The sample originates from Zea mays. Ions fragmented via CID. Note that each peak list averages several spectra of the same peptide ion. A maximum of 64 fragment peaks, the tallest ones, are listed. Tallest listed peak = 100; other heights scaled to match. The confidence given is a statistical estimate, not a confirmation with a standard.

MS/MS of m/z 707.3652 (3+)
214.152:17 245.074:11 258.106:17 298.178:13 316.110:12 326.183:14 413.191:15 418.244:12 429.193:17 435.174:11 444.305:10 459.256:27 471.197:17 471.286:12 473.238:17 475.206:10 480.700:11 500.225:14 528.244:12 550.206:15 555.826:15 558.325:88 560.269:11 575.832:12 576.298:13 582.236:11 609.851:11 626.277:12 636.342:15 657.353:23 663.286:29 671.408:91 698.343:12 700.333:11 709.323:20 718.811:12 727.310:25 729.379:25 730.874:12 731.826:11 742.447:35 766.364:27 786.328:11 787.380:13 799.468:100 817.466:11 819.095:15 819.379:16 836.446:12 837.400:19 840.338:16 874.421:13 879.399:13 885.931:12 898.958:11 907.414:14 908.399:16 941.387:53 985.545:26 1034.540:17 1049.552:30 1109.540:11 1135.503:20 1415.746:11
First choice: AIDEAYPFVEWGALVAGGVR
Confidence in the match: almost certain
Alternative assignments: none found
Mods: none; Molecular formula: C99H146N24O28; Intensity explained: 43%; Stretches of unproven order: A1-E4, P7-F8, V9-E10, A16-R20
Assignments:
- y9, 799.468
- y7, 671.408
- y6, 558.325
- y8, 742.447
- b6, 663.286
- y5, 459.256
- y10, 985.545
- y14^2+, 729.379
- b10, 1135.503
- y16-H2O^2+, 837.400
- b4, 429.193
- PFVE internal, 473.238
- b5, 500.225
- b8, 907.414
- a8, 879.399
- DEA internal, 316.110